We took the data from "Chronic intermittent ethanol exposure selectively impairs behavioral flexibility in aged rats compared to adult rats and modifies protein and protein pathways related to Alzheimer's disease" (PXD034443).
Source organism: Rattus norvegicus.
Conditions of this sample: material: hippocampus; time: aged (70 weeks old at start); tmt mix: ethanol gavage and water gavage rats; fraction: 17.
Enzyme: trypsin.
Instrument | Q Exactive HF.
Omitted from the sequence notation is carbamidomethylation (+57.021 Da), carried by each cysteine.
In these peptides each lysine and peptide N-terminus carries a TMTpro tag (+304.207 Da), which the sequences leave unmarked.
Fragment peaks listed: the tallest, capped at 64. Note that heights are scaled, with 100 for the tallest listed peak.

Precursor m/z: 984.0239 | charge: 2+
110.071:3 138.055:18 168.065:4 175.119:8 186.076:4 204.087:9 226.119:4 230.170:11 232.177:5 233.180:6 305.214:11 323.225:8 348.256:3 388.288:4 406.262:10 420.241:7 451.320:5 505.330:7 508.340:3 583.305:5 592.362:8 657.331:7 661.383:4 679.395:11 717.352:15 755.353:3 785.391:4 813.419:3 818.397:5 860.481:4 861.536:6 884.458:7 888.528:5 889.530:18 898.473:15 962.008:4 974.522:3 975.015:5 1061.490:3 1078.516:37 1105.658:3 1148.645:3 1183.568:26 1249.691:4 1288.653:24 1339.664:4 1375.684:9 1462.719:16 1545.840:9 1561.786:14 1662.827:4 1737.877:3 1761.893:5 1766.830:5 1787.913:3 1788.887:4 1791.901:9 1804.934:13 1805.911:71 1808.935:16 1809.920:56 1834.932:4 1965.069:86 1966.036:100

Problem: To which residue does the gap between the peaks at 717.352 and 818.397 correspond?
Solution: They sit 101.045 apart, and that matches threonine (T) (residue mass 101.048).

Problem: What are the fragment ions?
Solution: y1+ at 175.119; y7+ at 717.352; y8+ at 818.397; y10+ at 1078.516; y12+ at 1288.653; y13+ at 1375.684; y14+ at 1462.719; y15+ at 1561.786; b1+ at 406.262; b2+ at 505.330; b3+ at 592.362; b4+ at 679.395; b6+ at 889.530; y10-NH3+ at 1061.490; b4-H2O+ at 661.383; a6+ at 861.536; parent-H2O++ at 975.015; tag ion at 305.214

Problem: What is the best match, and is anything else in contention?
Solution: TVSSPIPYTPSPSSSR, probability 99%

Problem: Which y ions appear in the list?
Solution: y1, y7, y8, y10, y12, y13, y14 and y15.